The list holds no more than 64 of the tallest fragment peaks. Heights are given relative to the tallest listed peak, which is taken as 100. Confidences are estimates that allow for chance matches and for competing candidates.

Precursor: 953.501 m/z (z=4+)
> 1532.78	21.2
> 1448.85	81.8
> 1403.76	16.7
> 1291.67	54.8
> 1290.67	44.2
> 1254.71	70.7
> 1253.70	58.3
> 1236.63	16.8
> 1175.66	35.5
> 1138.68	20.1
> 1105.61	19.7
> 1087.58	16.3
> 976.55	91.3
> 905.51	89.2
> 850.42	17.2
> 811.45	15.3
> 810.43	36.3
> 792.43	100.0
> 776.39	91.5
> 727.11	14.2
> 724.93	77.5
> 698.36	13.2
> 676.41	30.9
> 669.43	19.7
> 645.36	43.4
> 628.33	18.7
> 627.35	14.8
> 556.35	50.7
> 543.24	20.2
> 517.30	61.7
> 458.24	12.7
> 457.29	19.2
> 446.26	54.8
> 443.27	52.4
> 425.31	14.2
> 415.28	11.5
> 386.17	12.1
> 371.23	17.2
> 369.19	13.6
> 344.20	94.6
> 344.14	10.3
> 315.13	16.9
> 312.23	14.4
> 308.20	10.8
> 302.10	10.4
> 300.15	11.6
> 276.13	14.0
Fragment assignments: 276.13 [int FQ], 300.15 [int AID], 302.10 [int DDA], 312.23 [int LVV], 315.13 [int DAQ], 344.14 [int IDD], 344.20 [b3], 369.19 [int RDP], 371.23 [y3-H2O], 386.17 [int DAQA], 425.31 [int LVVL], 443.27 [b4], 446.26 [y4], 517.30 [y5], 556.35 [b5], 627.35 [b11^2], 628.33 [y6-NH3], 645.36 [y6], 669.43 [b6], 792.43 [y7], 810.43 [b15-H2O^2], 905.51 [y8], 976.55 [y9], 1087.58 [y10-NH3], 1138.68 [b10], 1175.66 [y11], 1253.70 [b11], 1254.71 [b11 13C], 1290.67 [y12], 1291.67 [y12 13C], 1403.76 [y13], 1532.78 [y14]
Candidates, best first:
* MLVVLLQANRDPDTAIDDAQVELDAQALFQAGELK - 90%
PTMs: none | Intensity explained: 73% | Protein's organism: Mus musculus | Neutral mass: 3809.975 Da | Residues whose order the peaks leave open: M1-V3, Q7-R10, P12-V21, A25-Q26, G32-K35

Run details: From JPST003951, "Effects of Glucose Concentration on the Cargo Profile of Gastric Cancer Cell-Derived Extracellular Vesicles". This sample is of Mus musculus origin. Sample details: strain: GAN-KP gastric cancer cells; material: extracellular vesicles from conditioned medium. The digest was prepared with trypsin. Spectrometer: Q Exactive.